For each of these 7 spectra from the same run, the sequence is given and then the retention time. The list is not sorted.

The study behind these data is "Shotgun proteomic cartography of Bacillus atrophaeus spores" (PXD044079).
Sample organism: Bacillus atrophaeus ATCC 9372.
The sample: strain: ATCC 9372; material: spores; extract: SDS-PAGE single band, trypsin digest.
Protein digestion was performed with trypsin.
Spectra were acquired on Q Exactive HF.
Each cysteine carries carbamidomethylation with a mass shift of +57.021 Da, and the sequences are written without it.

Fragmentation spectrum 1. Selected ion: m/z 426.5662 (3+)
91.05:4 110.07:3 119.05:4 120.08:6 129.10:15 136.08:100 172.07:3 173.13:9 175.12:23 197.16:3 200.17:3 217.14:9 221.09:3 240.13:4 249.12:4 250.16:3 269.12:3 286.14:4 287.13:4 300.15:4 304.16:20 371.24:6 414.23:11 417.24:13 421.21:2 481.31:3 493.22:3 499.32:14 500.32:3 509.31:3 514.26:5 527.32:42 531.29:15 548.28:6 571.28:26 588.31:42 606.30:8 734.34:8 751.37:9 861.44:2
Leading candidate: KVEGIYGNIER, 99%
Marked peaks: 175.12 [y1]; 304.16 [y2]; 417.24 [y3]; 531.29 [y4]; 588.31 [y5]; 751.37 [y6]; 414.23 [b4]; 527.32 [b5]; 861.44 [b8]; 287.13 [y2-NH3]; 514.26 [y4-NH3]; 571.28 [y5-NH3]; 286.14 [y5-NH3²⁺]; 734.34 [y6-NH3]; 509.31 [b5-H2O]; 200.17 [a2]; 499.32 [a5]; 172.07 [int(GN)]; 221.09 [int(YG)]; 300.15 [int(EGI)]; 136.08 [Y immonium]
Eluted at 46.0 min

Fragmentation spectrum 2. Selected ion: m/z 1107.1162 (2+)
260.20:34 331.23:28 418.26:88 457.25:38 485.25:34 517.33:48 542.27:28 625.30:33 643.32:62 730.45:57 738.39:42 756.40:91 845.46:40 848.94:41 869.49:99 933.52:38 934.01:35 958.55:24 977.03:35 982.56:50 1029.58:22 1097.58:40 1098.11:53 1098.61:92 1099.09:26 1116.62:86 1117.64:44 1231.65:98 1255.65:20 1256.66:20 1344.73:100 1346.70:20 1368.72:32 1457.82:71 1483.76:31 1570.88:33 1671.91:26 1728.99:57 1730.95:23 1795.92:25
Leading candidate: IFSHGTLLLDSAIDNVVSALK, 99%
Marked peaks: 260.20 [y2]; 331.23 [y3]; 418.26 [y4]; 517.33 [y5]; 730.45 [y7]; 845.46 [y8]; 958.55 [y9]; 1029.58 [y10]; 1116.62 [y11]; 1231.65 [y12]; 1344.73 [y13]; 1457.82 [y14]; 1570.88 [y15]; 1671.91 [y16]; 1728.99 [y17]; 933.52 [y18²⁺]; 977.03 [y19²⁺]; 485.25 [b4]; 542.27 [b5]; 643.32 [b6]; 756.40 [b7]; 869.49 [b8]; 982.56 [b9]; 1097.58 [b10]; 1255.65 [b12]; 1368.72 [b13]; 1483.76 [b14]; 848.94 [b16²⁺]; 1795.92 [b17]; 625.30 [b6-H2O]; 738.39 [b7-H2O]; 457.25 [a4]; 1098.11 [precursor-H2O²⁺]; 1098.61 [precursor-NH3²⁺]; 1256.66 [b12 isotope]
Eluted at 118.3 min

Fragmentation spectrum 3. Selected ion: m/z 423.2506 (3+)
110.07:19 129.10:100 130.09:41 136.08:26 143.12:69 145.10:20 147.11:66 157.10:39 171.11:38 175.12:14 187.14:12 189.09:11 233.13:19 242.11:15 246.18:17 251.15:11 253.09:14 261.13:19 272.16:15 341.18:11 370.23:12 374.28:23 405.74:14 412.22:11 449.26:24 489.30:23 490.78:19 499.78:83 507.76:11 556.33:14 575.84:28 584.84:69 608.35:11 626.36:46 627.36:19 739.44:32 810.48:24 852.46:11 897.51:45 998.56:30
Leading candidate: VGLTSAIHDKVK, 99%
Marked peaks: 147.11 [y1]; 246.18 [y2]; 374.28 [y3]; 489.30 [y4]; 626.36 [y5]; 739.44 [y6]; 370.23 [y6²⁺]; 810.48 [y7]; 405.74 [y7²⁺]; 897.51 [y8]; 449.26 [y8²⁺]; 998.56 [y9]; 499.78 [y9²⁺]; 556.33 [y10²⁺]; 584.84 [y11²⁺]; 157.10 [b2]; 130.09 [y1-NH3]; 608.35 [y5-H2O]; 490.78 [y9-H2O²⁺]; 575.84 [y11-H2O²⁺]; 129.10 [a2]; 143.12 [int(GL-CO)]; 171.11 [int(GL)]; 189.09 [int(TS)]; 251.15 [int(IH)]; 253.09 [int(HD)]; 272.16 [int(GLT)]; 110.07 [H immonium]
Eluted at 38.1 min

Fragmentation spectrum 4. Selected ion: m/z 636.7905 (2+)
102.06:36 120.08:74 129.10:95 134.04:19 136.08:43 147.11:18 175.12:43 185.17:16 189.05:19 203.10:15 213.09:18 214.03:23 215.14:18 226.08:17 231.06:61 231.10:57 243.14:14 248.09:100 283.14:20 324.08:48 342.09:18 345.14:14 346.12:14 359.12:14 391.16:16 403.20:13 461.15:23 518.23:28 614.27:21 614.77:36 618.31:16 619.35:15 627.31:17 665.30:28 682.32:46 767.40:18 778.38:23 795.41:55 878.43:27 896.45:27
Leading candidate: KYENFLTEND, 99%
Marked peaks: 134.04 [y1]; 248.09 [y2]; 682.32 [b5]; 795.41 [b6]; 896.45 [b7]; 231.06 [y2-NH3]; 359.12 [y3-H2O]; 461.15 [y4-NH3]; 403.20 [b3-H2O]; 518.23 [b4-NH3]; 665.30 [b5-NH3]; 778.38 [b6-NH3]; 203.10 [int(TE-CO)]; 213.09 [int(TE-H2O)]; 215.14 [int(LT)]; 231.10 [int(TE)]; 345.14 [int(TEN)]; 391.16 [int(ENF)]; 102.06 [E immonium]; 120.08 [F immonium]; 136.08 [Y immonium]
Eluted at 72.3 min

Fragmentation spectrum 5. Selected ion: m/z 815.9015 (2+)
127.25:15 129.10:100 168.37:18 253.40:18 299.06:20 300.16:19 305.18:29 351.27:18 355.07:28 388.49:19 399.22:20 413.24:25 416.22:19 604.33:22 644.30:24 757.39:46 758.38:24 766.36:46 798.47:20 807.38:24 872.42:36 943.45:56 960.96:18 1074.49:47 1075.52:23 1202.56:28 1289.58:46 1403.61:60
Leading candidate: VKNSQMADLNNSPGR, 99%
Marked peaks: 416.22 [y4]; 644.30 [y6]; 757.39 [y7]; 872.42 [y8]; 943.45 [y9]; 1074.49 [y10]; 1202.56 [y11]; 1289.58 [y12]; 1403.61 [y13]; 766.36 [y14²⁺]; 807.38 [precursor-NH3²⁺]; 300.16 [int(ADL)]
Eluted at 31.4 min

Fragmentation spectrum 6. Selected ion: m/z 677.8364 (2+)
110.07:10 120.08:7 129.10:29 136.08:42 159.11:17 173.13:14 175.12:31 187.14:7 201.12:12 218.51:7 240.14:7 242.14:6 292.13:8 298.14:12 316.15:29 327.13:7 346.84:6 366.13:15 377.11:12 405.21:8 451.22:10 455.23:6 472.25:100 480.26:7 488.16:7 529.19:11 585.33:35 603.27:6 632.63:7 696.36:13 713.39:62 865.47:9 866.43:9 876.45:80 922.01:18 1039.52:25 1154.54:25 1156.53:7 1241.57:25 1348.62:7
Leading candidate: ISDYYQIPAER, 99%
Marked peaks: 175.12 [y1]; 472.25 [y4]; 585.33 [y5]; 713.39 [y6]; 876.45 [y7]; 1039.52 [y8]; 1154.54 [y9]; 1241.57 [y10]; 201.12 [b2]; 316.15 [b3]; 455.23 [y4-NH3]; 696.36 [y6-NH3]; 298.14 [b3-H2O]; 173.13 [a2]; 292.13 [int(YQ)]; 327.13 [int(YY)]; 366.13 [int(SDY)]; 405.21 [int(YQI)]; 529.19 [int(SDYY)]; 136.08 [Y immonium]
Eluted at 72.0 min

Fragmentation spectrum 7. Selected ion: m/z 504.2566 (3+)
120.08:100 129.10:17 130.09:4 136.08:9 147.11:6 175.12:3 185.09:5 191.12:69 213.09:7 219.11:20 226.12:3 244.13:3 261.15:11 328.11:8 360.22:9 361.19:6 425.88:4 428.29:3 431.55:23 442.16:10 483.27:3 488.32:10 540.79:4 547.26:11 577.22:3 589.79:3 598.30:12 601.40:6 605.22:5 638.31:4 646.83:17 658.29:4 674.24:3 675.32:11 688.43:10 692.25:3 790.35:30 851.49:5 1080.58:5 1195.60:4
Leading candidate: FAPDDNYSIKVNK, 99%
Marked peaks: 147.11 [y1]; 261.15 [y2]; 360.22 [y3]; 488.32 [y4]; 601.40 [y5]; 688.43 [y6]; 483.27 [y8²⁺]; 540.79 [y9²⁺]; 1195.60 [y10]; 598.30 [y10²⁺]; 646.83 [y11²⁺]; 431.55 [y11³⁺]; 219.11 [b2]; 129.10 [y1-H2O]; 130.09 [y1-NH3]; 244.13 [y2-NH3]; 589.79 [y10-NH3²⁺]; 638.31 [y11-NH3²⁺]; 191.12 [a2]; 185.09 [int(PD-CO)]; 213.09 [int(PD)]; 328.11 [int(PDD)]; 428.29 [int(SIKV)]; 442.16 [int(PDDN)]; 605.22 [int(PDDNY)]; 692.25 [int(PDDNYS)]; 120.08 [F immonium]; 136.08 [Y immonium]
Eluted at 57.2 min